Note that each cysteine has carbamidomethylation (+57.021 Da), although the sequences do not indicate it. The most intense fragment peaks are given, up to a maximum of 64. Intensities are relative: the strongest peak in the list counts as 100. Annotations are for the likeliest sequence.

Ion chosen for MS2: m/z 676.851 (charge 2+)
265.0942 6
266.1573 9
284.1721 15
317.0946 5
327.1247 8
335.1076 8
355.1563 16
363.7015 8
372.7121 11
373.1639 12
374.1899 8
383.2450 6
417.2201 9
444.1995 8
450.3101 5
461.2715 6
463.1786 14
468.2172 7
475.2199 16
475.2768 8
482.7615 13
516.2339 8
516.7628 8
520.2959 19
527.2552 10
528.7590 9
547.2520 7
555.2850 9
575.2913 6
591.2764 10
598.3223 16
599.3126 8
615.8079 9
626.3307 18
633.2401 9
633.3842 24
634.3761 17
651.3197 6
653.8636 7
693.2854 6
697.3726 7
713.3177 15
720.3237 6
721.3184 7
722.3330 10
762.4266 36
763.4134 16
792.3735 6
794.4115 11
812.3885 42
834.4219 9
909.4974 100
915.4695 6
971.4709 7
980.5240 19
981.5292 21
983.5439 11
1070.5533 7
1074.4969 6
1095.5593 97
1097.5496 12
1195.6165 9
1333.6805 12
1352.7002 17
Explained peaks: 284.1721 y2, 383.2450 y3, 520.2959 y4, 633.3842 y5, 762.4266 y6, 909.4974 y7, 980.5240 y8, 1095.5593 y9, 591.2764 b6, 720.3237 b7, 372.7121 y6-18(2+), 355.1563 b4-18, 1352.7002 precursor, 981.5292 y8 isotope
Putative IDs:
1. SAVDAFEIHVHK - near certain
Specificity: one end was not made by the enzyme | Stretches of unproven order: S1-V3, H11-K12

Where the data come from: The sample is from Mus musculus. Conditions of this sample: material: sperm from caudal epididymis; time: 8 weeks old; multiplexed genotypes: Tmem232 knockout and wild type. Digested with trypsin. Measured on timsTOF Pro. Fragment m/z values are singly charged equivalents where a charge could be assigned, and as recorded otherwise.